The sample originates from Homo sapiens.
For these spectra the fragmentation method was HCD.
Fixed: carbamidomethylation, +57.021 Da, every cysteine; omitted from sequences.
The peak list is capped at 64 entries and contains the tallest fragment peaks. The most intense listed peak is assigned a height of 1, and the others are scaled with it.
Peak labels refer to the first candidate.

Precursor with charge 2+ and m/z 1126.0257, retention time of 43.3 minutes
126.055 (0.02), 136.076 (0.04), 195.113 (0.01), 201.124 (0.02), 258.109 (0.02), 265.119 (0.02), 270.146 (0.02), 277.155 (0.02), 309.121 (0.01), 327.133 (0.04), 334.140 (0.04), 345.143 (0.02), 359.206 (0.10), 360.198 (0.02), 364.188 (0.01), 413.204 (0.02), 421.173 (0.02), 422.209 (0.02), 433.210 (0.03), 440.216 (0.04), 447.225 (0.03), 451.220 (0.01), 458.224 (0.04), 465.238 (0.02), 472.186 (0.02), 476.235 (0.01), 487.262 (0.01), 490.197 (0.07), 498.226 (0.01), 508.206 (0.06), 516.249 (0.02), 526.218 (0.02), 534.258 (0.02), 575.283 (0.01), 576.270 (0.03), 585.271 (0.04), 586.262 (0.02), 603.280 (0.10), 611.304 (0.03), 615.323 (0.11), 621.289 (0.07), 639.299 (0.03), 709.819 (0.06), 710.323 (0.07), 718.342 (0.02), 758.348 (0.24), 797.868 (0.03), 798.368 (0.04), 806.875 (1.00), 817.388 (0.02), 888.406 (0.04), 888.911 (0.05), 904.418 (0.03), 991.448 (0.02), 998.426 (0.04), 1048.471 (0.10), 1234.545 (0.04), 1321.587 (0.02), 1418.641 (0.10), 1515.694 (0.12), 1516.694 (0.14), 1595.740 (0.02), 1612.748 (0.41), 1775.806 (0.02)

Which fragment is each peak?
136.076 (Imm-Y), 195.113 (internal PP), 201.124 (b2), 265.119 (internal TY), 270.146 (b3-H2O), 359.206 (y3), 458.224 (b5-H2O), 476.235 (b5), 487.262 (y4), 611.304 (a6), 615.323 (y5), 621.289 (b6-H2O), 639.299 (b6), 709.819 (y13²⁺), 710.323 (y13²⁺ M+1), 718.342 (b7-H2O), 758.348 (y14²⁺), 797.868 (y15-H2O²⁺), 798.368 (y15-NH3²⁺), 806.875 (y15²⁺), 817.388 (y7), 888.406 (y16²⁺), 888.911 (y16²⁺ M+1), 904.418 (y8), 991.448 (y9), 1048.471 (y10), 1234.545 (y11), 1321.587 (y12), 1418.641 (y13), 1515.694 (y14), 1516.694 (y14 M+1), 1595.740 (y15-NH3), 1612.748 (y15), 1775.806 (y16)

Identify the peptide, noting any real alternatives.
LSSSTYPPPSWGSSSDQQPSR
Confidence: confident, 99%
Next best: nothing close

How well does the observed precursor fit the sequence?
A theoretical m/z of 1126.0167 puts the error at +8.0 ppm.

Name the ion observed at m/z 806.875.
The ion y15²⁺ accounts for m/z 806.875: the last 15 residues (PPPSWGSSSDQQPSR), charge 2+.

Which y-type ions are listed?
y3, y4, y5, y7, y8, y9, y10, y11, y12, y13, y14, y15 and y16.

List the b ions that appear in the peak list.
b2, b5 and b6.